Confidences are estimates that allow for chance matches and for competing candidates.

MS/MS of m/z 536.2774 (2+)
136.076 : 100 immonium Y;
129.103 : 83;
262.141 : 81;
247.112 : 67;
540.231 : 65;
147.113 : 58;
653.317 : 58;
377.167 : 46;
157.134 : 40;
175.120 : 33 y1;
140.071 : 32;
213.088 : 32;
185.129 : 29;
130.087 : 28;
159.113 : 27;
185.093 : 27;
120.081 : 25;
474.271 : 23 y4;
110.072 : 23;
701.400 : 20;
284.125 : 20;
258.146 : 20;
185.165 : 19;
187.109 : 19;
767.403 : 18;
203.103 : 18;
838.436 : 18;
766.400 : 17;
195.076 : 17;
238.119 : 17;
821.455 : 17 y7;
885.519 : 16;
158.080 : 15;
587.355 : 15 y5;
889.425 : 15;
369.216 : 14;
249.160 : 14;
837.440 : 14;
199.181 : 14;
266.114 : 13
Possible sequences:
1. YSAYLVAER [0.70]

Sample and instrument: For digestion, trypsin was used. Fragmentation: HCD.